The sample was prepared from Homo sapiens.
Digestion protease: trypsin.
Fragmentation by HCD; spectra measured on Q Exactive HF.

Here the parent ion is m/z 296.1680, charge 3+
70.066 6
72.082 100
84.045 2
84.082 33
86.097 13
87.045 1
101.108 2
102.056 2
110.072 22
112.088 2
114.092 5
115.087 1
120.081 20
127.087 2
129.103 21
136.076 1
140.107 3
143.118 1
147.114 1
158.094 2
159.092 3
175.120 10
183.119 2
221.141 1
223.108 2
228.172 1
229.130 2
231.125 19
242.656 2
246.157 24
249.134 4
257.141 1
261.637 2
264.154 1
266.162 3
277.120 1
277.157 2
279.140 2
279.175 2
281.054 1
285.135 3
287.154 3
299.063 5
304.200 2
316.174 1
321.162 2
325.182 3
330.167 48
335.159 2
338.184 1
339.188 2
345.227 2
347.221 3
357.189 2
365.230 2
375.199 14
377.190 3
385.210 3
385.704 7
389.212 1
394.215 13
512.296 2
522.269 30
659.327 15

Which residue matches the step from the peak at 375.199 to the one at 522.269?
That is a gap of 147.070, so it matches phenylalanine (F) (residue mass 147.068).

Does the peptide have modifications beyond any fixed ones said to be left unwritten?
None to report.

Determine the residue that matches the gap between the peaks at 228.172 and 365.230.
Gap of 137.058 observed, consistent with residue mass 137.059 for histidine (H).

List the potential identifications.
  VKHFEAR (0.99)

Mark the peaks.
175.120 [y1], 246.157 [y2], 375.199 [y3], 522.269 [y4], 261.637 [y4++], 659.327 [y5], 330.167 [y5++], 394.215 [y6++], 228.172 [b2], 365.230 [b3], 183.119 [b3++], 512.296 [b4], 158.094 [y1-NH3], 229.130 [y2-NH3], 357.189 [y3-H2O], 321.162 [y5-H2O++], 385.210 [y6-H2O++], 385.704 [y6-NH3++], 347.221 [b3-H2O], 257.141 [int(HF-CO)], 266.162 [int(KH)], 277.120 [int(FE)], 285.135 [int(HF)], 72.082 [imm. V], 84.045 [imm. E-H2O], 84.082 [imm. K-NH3], 101.108 [imm. K], 102.056 [imm. E], 110.072 [imm. H], 112.088 [imm. R-NH3], 120.081 [imm. F]

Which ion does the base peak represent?
It is imm. V at m/z 72.082: the immonium ion of valine.

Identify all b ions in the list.
b2, b3 and b4.

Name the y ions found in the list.
y1, y2, y3, y4, y5 and y6.